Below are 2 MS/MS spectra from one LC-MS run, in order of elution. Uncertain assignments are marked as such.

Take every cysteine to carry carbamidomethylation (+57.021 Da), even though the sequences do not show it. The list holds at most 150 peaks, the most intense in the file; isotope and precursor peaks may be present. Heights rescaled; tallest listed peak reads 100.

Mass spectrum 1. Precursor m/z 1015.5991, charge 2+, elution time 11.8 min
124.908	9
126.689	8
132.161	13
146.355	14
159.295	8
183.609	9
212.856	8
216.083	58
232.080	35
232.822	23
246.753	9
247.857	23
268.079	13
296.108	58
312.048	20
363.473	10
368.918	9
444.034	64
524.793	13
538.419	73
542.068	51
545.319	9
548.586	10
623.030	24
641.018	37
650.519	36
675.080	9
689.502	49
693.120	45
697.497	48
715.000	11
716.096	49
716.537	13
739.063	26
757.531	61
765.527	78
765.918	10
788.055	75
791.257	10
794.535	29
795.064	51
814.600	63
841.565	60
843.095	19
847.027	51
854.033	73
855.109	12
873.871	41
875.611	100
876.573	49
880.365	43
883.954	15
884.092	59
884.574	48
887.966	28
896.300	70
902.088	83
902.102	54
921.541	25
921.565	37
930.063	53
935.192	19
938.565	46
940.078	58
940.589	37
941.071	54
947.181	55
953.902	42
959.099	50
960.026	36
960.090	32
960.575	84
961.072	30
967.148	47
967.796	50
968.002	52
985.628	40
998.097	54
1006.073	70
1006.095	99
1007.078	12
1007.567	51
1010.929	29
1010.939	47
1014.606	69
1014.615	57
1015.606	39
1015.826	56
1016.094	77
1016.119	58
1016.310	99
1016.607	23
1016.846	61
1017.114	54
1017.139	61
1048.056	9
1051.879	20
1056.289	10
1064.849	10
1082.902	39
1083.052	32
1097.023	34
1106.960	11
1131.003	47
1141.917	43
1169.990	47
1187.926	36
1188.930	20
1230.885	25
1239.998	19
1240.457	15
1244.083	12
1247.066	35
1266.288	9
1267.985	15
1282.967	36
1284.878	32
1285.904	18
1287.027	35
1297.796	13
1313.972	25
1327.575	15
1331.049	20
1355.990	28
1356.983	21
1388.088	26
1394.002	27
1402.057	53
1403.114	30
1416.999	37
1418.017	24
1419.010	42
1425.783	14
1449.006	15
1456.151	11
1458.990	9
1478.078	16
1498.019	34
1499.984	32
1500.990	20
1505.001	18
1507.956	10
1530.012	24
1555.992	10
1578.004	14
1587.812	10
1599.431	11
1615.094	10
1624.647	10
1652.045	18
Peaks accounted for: none made
Call: not identified

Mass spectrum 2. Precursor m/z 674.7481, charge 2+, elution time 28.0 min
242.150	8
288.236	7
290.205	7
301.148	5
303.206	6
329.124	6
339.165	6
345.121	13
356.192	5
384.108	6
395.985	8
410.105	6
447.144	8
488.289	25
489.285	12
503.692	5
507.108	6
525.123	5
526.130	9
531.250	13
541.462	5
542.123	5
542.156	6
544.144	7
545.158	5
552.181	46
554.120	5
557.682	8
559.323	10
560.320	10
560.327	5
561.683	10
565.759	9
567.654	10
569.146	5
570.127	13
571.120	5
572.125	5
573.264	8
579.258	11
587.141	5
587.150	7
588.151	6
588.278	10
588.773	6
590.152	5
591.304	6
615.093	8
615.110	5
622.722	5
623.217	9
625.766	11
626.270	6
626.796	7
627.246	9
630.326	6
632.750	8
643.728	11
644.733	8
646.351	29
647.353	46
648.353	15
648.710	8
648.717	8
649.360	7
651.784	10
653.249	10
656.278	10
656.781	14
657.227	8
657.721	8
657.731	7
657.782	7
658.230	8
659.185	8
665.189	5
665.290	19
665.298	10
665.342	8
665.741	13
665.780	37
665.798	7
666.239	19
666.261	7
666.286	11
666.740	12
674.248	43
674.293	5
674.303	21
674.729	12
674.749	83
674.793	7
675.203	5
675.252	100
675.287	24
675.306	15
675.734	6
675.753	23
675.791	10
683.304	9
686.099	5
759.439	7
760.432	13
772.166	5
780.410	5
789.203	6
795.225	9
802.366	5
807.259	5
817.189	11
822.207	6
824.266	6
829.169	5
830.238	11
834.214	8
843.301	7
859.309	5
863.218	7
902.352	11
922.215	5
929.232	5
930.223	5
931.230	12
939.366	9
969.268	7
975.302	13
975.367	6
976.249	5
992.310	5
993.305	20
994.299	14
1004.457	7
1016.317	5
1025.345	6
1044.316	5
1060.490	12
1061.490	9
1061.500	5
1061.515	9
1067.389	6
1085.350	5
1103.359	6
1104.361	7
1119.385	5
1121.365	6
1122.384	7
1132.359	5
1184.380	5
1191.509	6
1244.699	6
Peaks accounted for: none made
Call: none found

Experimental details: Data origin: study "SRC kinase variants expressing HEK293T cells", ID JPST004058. The biological source of the sample is Homo sapiens. Sample details: strain: HEK293T; material: cell lysate; extract: TiO2 phosphopeptide enrichment. Protease for the digest: trypsin.